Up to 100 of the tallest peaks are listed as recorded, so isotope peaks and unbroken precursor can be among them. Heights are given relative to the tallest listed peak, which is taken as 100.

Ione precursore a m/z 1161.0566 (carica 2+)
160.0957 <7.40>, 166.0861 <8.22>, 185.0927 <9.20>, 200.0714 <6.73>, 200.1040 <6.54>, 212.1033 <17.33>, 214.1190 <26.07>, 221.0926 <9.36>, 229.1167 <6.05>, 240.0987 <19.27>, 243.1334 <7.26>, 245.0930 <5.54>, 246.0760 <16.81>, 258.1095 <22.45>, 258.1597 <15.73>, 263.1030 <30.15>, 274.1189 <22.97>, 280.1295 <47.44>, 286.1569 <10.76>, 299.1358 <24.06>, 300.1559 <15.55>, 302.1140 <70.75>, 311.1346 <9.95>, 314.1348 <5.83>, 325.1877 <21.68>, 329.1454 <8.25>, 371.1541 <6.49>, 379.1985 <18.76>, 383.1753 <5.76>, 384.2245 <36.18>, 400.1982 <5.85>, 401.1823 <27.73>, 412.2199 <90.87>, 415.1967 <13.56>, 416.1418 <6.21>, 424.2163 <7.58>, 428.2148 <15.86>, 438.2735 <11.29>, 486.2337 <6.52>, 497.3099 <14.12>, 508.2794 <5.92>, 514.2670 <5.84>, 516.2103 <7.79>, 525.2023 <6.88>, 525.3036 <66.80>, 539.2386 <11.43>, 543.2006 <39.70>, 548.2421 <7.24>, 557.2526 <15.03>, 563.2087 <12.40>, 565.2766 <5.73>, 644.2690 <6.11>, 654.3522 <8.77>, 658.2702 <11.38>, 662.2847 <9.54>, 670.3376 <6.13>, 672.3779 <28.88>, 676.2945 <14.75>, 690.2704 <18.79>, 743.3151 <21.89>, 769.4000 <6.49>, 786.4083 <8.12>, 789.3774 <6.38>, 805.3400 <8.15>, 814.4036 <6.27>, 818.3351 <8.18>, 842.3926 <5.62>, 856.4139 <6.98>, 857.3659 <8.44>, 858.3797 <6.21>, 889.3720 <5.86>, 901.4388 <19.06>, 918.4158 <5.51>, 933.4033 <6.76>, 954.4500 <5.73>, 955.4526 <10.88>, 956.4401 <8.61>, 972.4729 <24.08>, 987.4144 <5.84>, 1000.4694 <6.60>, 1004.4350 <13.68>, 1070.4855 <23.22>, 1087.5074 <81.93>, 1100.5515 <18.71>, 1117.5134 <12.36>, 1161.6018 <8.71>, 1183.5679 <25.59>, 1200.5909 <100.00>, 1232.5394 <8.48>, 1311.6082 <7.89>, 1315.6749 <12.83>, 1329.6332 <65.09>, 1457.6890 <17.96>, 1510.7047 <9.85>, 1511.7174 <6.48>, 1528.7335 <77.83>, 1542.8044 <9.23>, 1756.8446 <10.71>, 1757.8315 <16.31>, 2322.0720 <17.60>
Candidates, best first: {"SPNIIFNDADIEQAIDWVNF": "very high, 99%"}
Molecular formula: C106H153N25O34
Calculated monoisotopic mass: 2320.1012 Da
Mass error: -1.1 ppm
Cleavages seen: 17 of 19
From protein: Aldehyde dehydrogenase (SMACR_08869, A0A8S8ZEQ2)
Residues: 271-290
Species: Sordaria macrospora
Precursor neutral mass: 2320.099 Da
Cleavage: one end was not made by the enzyme
Order taken from the database: S1-P2, I15-D16
Assigned peaks: y1 = 166.0861; b2 = 185.0927; int. QA = 200.1040; int. PN = 212.1033; int. VN = 214.1190; int. DI = 229.1167; int. EQ-18 = 240.0987; int. IE = 243.1334; int. EQ = 258.1095; int. WV-28 = 258.1597; y2-17 = 263.1030; int. DW-28 = 274.1189; y2 = 280.1295; int. WV = 286.1569; b3 = 299.1358; int. ADI = 300.1559; int. DW = 302.1140; int. EQA-18 = 311.1346; int. PNI = 325.1877; int. EQA = 329.1454; y3 = 379.1985; a4 = 384.2245; int. WVN = 400.1982; int. DWV = 401.1823; b4 = 412.2199; int. IDW = 415.1967; int. NDAD = 416.1418; int. QAID = 428.2148; int. PNII = 438.2735; int. AIDW = 486.2337; a5 = 497.3099; b5-17 = 508.2794; int. IDWV = 514.2670; b5 = 525.3036; y4 = 565.2766; b6 = 672.3779; b7 = 786.4083; b8 = 901.4388; b9-17 = 955.4526; b9 = 972.4729; b10-17 = 1070.4855; b10 = 1087.5074; b11-17 = 1183.5679; b11 = 1200.5909; b12-18 = 1311.6082; b12 = 1329.6332; b13 = 1457.6890; b14-18 = 1510.7047; b14-18 iso1 = 1511.7174; b14 = 1528.7335; b16 = 1756.8446

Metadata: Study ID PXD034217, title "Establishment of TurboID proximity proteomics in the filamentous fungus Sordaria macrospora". Sampled organism(s): Sordaria macrospora. The study establishes TurboID-based proximity labeling (BioID) in the filamentous fungus Sordaria macrospora, using the STRIPAK complex interactor SCI1 as bait. Four biological replicates of a deletion strain complemented with SCI1-TurboID and four of a control strain expressing free TurboID were biotin-boosted, and biotinylated proteins were affinity-enriched and quantified label-free. Sample details: material: mycelium; medium: Sordaria Westergaard's medium with 50 nM biotin and 40 mg/L arginine; time: 4 days growth; treatment: biotin boost 10 µM, 30 min; extract: biotin affinity purification (Strep-Tactin). The proteins underwent trypsin digestion. Mass spectrometer used: Q Exactive HF. Peaks come from MaxQuant's processed lists, in which most multiply charged fragments are given as 1+.